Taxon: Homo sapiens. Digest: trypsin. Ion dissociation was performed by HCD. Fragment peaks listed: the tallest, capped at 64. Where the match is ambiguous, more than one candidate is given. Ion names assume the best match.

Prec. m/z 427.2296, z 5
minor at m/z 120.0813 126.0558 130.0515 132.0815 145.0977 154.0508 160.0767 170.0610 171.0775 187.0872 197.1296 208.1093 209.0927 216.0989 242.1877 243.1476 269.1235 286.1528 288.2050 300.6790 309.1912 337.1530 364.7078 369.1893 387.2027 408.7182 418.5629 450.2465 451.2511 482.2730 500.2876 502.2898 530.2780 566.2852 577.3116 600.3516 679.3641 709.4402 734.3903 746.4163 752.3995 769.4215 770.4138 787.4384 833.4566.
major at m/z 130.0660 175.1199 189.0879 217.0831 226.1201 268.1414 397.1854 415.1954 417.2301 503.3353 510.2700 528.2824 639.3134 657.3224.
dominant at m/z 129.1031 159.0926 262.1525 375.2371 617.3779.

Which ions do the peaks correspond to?
159.0926 immonium W
375.2371 y_3
262.1525 y_2
617.3779 y_5
397.1854 b_3-H2O
417.2301 y_7(2+)
657.3224 b_5
510.2700 y_8(2+)
415.1954 b_3
639.3134 b_5-H2O
503.3353 y_4
175.1199 y_1
189.0879 internal SE-CO
528.2824 b_4
217.0831 internal SE
268.1414 b_2-H2O
752.3995 b_6-H2O
770.4138 b_6
286.1528 b_2
309.1912 y_5(2+)
600.3516 y_5-NH3
833.4566 y_7
500.2876 a_4
216.0989 internal NT
269.1235 b_2-NH3
243.1476 internal KN
746.4163 y_6
387.2027 a_3
530.2780 internal KNTW
364.7078 y_6-H2O(2+)
242.1877 internal LK
300.6790 y_5-NH3(2+)
408.7182 y_7-NH3(2+)

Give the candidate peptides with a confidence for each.
ERELELKNTWSENKLSR
ID confidence: 99%